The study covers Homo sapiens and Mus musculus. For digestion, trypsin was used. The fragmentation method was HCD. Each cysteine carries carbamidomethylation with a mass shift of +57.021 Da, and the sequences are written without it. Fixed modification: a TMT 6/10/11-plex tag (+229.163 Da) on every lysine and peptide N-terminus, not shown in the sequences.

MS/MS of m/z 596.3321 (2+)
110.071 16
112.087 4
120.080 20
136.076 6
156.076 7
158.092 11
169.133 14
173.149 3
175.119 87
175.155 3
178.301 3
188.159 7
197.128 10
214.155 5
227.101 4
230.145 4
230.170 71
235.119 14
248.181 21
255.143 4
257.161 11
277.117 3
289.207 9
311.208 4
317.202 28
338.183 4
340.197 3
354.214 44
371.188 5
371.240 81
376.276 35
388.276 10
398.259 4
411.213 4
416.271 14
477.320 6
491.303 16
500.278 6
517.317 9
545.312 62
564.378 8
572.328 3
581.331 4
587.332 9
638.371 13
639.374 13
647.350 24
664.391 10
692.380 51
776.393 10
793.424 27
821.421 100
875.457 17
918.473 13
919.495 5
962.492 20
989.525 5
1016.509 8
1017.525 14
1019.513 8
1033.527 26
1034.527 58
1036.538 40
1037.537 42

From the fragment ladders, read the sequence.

The precursor has m/z 596.3321 and charge 2+, which gives a neutral mass of 1190.650 Da.

y series, read from the C-terminus, beginning at water plus a proton (19.018):
y1 175.119: +156.101 = R
y3 371.240: +196.121 = a gap consistent with P + V
y4 500.278: +129.038 = E
y5 647.350: +147.072 = F
y6 776.393: +129.043 = E
y7 875.457: +99.064 = V
From the final y ion to the full peptide (MH+): 316.20 = S with the terminal +229.16

b ions in order from the N-terminus, measured from a proton (1.007):
b1 317.202: +316.195 = S with the terminal +229.16
b2 416.271: +99.069 = V
b3 545.312: +129.041 = E
b4 692.380: +147.068 = F
b5 821.421: +129.041 = E
b6 918.473: +97.052 = P
Going from the last b ion to the whole peptide (MH+ minus water): 255.17 = a gap consistent with R + V

Joining the ladders at b 918.473 and y 175.119: 99.07 = V

The peptide comes out as SVEFEPVR, calculated mass 1190.650 Da.

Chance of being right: 99%
Peak assignments: 175.119 is y1 | 371.240 is y3 | 500.278 is y4 | 647.350 is y5 | 776.393 is y6 | 875.457 is y7 | 317.202 is b1 | 416.271 is b2 | 545.312 is b3 | 692.380 is b4 | 821.421 is b5 | 918.473 is b6 | 158.092 is y1-NH3 | 257.161 is y2-NH3 | 354.214 is y3-NH3 | 398.259 is b2-H2O | 289.207 is a1 | 388.276 is a2 | 517.317 is a3 | 793.424 is a5 | 587.332 is prec-H2O++ | 169.133 is int PV-CO | 197.128 is int PV | 227.101 is int EP | 277.117 is int EF | 112.087 is immonium R-NH3 | 120.080 is immonium F | 230.170 is whole tag